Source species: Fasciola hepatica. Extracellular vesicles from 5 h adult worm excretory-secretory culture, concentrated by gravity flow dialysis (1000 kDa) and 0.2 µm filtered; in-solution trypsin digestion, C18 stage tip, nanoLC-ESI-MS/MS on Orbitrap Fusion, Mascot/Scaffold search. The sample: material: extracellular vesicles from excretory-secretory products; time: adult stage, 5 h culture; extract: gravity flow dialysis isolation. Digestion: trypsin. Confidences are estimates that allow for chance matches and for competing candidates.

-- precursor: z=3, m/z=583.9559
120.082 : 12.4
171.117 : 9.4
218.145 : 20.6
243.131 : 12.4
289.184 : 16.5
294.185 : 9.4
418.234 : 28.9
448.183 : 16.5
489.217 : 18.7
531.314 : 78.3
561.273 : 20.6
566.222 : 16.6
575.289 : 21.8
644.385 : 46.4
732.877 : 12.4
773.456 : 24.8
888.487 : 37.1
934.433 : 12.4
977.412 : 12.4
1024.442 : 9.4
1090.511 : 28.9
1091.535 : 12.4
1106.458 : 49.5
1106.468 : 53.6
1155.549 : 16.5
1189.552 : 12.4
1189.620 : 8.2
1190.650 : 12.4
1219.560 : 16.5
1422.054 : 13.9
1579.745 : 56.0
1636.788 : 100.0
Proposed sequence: LGDM(+15.99)KVSDDEILEAAK
Probability: 99%
PTMs: oxidation on M4
Formula: C73H124N18O29S
Explained intensity: 56%
Cleavages seen: 10 of 15
Taxon: Fasciola hepatica
Precursor neutral mass: 1748.846 Da
Order taken from the database: M4-K5, S7-D9, A14-K16
Peak labels:
289.184 → y3
418.234 → y4
489.217 → b9(2+)
531.314 → y5
561.273 → b5
732.877 → y13(2+)
977.412 → b9
1090.511 → y10
1106.468 → b10
1155.549 → b11-64
1219.560 → b11
1579.745 → y14
1636.788 → y15